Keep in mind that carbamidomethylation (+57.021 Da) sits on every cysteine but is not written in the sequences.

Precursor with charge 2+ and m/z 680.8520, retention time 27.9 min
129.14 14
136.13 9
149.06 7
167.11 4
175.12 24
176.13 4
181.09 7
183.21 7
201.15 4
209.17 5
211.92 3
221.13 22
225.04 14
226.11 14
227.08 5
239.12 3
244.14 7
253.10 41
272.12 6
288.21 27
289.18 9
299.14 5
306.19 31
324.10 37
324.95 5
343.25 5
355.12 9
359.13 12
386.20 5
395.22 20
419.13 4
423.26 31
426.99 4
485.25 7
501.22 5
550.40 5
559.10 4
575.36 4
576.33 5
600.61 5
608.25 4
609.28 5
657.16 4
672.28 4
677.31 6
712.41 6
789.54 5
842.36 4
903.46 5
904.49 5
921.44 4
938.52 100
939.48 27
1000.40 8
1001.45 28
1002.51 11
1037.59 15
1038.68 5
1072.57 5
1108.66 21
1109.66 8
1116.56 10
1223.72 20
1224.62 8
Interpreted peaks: 938.52 is y8; 253.10 is b2; 324.10 is b3; 306.19 is b3-H2O; 423.26 is b4; 1001.45 is b9-NH3; 939.48 is y8 isotope; 175.12 is y1; 1108.66 is y10; 1223.72 is y11; 395.22 is a4; 1037.59 is y9; 225.04 is a2; 1002.51 is b9-NH3 isotope; 1224.62 is y11 isotope; 1109.66 is y10 isotope; 712.41 is y6; 1038.68 is y9 isotope; 343.25 is y3; 921.44 is y8-NH3
Best hit: HDAVPEQLQPAR (prob. 0.99)
PTMs: none
Chemical formula: C58H93N19O19
Monoisotopic mass: 1359.6895 Da
Precursor error: -0.0 ppm
Cleavages seen: 7 of 11
Taxon: Mycolicibacterium smegmatis
Precursor neutral mass: 1359.689 Da
Stretches of unproven order: P5-E6, Q7-Q9, P10-A11

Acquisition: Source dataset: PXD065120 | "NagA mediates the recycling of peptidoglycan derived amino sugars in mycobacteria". Sample origin: Mycolicibacterium smegmatis. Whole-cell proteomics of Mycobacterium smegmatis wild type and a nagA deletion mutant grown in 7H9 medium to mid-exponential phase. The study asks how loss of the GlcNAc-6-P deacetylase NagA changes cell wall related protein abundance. The digestion used trypsin. Tandem mass spectra were obtained on Orbitrap Fusion. Fragment tolerance: 0.5 m/z.